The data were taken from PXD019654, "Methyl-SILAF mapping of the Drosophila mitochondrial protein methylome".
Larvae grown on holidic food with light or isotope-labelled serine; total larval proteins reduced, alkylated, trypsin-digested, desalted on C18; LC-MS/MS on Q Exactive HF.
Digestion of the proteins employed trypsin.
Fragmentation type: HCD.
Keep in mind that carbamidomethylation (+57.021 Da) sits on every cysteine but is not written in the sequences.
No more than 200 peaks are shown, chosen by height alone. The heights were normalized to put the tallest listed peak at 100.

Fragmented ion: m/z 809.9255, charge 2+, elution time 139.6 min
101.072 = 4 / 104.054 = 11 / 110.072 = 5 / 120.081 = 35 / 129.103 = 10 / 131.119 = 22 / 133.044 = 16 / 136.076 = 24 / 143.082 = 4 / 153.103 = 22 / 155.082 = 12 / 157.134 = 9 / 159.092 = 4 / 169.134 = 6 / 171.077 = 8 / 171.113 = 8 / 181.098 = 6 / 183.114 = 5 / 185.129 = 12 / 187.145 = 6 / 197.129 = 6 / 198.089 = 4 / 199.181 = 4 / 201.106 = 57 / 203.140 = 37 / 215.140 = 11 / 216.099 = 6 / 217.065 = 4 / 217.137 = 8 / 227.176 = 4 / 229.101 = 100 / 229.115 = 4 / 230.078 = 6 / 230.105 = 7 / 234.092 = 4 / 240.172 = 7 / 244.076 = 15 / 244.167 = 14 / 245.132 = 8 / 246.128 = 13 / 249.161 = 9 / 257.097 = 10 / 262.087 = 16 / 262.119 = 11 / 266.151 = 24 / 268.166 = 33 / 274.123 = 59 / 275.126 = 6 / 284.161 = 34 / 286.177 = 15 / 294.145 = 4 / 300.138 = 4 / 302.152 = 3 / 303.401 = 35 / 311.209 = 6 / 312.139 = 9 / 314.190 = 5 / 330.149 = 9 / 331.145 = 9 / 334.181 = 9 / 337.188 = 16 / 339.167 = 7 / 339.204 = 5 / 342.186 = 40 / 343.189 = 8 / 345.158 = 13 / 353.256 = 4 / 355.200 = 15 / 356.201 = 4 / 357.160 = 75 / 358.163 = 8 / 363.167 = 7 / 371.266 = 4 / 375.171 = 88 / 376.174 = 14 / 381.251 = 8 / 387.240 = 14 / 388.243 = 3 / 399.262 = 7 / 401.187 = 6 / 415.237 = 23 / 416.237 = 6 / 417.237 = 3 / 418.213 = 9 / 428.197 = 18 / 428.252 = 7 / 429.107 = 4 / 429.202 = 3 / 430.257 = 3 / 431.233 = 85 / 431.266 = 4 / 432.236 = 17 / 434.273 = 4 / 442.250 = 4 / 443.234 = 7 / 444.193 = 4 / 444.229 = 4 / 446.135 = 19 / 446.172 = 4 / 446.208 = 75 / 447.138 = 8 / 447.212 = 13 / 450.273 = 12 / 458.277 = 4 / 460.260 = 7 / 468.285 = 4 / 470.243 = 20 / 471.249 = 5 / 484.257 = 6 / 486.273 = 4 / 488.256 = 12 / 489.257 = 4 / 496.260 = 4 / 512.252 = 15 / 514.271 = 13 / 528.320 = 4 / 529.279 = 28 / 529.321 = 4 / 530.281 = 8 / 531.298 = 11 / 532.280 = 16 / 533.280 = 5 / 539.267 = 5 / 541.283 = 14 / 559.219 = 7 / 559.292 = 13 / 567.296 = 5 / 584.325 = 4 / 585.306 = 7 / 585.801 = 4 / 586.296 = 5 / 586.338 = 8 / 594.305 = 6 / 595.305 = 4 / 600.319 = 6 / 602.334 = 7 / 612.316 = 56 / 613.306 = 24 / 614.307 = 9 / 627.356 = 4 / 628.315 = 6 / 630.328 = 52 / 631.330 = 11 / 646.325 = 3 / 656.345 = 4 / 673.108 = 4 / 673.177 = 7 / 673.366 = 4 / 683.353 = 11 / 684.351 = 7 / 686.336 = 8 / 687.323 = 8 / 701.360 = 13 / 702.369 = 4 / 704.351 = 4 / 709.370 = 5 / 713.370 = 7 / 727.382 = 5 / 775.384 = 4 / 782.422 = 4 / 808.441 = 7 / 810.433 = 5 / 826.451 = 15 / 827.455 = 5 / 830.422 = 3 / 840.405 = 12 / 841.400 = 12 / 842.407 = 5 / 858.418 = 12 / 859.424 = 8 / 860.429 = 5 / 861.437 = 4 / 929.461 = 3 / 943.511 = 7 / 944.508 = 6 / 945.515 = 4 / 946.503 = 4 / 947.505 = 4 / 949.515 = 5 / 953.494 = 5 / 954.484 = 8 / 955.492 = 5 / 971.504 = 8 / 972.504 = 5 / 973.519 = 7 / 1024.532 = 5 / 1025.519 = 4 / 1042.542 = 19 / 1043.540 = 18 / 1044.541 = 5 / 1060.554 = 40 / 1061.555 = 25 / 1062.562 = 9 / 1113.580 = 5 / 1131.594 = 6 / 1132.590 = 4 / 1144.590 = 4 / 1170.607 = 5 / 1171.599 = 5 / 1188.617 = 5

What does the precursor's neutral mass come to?
The calculation (m/z − 1.00728) × 2 returns 1617.836 Da.

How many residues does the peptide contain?
The peptide has 15 residues.

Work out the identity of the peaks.
| m/z | ion |
|---|---|
| 203.14 | y2 +LA |
| 334.18 | y3 +M |
| 431.23 | y4 +P |
| 532.28 | y5 +T |
| 646.33 | y6 +N |
| 1060.55 | y10 |
| 1131.59 | y11 +A |
| 274.12 | b2 +IC |
| 375.17 | b3 +T |
| 488.26 | b4 +I |
| 559.29 | b5 +A |
| 656.35 | b6 +P |
| 713.37 | b7 +G |
| 826.45 | b8 +L |
| 973.52 | b9 +F |
| 1188.62 | b11 +NT |
| 185.13 | y2-H2O |
| 514.27 | y5-H2O |
| 628.32 | y6-H2O |
| 775.38 | y7-H2O |
| 1042.54 | y10-H2O |
| 1113.58 | y11-H2O |
| 357.16 | b3-H2O |
| 470.24 | b4-H2O |
| 541.28 | b5-H2O |
| 1170.61 | b11-H2O |
| 246.13 | a2 |
| 460.26 | a4 |
| 531.30 | a5 |
| 268.17 | int. PGL |
| 286.18 | int. TIA |
| 312.14 | int. TPM-H2O |
| 330.15 | int. TPM |
| 339.20 | int. IAPG |
| 342.19 | int. PML |
| 345.16 | int. FNT-H2O |
| 363.17 | int. FNT |
| 415.24 | int. PGLF |
| 443.23 | int. TPML |
| 444.19 | int. NTPM |
| 446.21 | int. CTIA |
| 529.28 | int. PGLFN |
| 630.33 | int. PGLFNT |
| 104.05 | imm. M |
| 120.08 | imm. F |
| 133.04 | imm. C(cam) |
| 275.13 | b2 13C |
| 343.19 | int. PML 13C |
| 358.16 | b3-H2O 13C |
| 376.17 | b3 13C |
| 416.24 | int. PGLF 13C |
| 432.24 | y4 13C |
| 447.21 | int. CTIA 13C |
| 471.25 | b4-H2O 13C |
| 489.26 | b4 13C |
| 530.28 | int. PGLFN 13C |
| 533.28 | y5 13C |
| 631.33 | int. PGLFNT 13C |
| 827.46 | b8 13C |
| 1043.54 | y10-H2O 13C |
| 1044.54 | y10-H2O 13C2 |
| 1061.56 | y10 13C |
| 1062.56 | y10 13C2 |
| 1132.59 | y11 13C |

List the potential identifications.
ICTIAPGLFNTPMLA, 99%